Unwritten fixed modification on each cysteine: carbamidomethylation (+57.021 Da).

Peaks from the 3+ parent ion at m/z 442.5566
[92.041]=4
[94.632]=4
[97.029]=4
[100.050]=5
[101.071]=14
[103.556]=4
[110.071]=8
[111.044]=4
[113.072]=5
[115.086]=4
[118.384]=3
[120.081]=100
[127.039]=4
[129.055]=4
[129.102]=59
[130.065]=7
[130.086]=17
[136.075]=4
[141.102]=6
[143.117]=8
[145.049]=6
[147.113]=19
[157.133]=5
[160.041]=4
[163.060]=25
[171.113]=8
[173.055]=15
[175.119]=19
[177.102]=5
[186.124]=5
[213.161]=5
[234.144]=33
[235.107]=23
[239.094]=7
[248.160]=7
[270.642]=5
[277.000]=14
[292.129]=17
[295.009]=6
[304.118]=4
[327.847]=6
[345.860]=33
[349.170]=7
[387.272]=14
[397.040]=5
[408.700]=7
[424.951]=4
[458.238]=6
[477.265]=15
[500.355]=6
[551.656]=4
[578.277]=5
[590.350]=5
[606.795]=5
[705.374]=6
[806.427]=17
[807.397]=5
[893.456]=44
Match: IGN(deam)FSTDIKDSK
ID confidence: 0.99
Could also be: -
Modified residues: deamidation on N3 | Elemental formula: C57H92N14O22 | Calculated monoisotopic mass: 1324.6511 Da | Precursor mass error: -2.3 ppm | Matched intensity: 56% | Cleavages seen: 10 of 11 | Taxon: Homo sapiens
Assignments: {"120.081": "Imm-F", "129.102": "y1-H2O", "130.086": "y1-NH3", "143.117": "a2", "147.113": "y1", "171.113": "b2", "173.055": "int GN(deam)", "234.144": "y2", "235.107": "int FS", "349.170": "y3", "477.265": "y4", "578.277": "y10 2+", "590.350": "y5", "606.795": "y11 2+", "705.374": "y6", "806.427": "y7", "893.456": "y8"}

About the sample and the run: The origin of the sample is Homo sapiens. Experimental condition: material: extracellular vesicles from monocyte-derived macrophages. Protease: trypsin. The peptide ions were fragmented by HCD.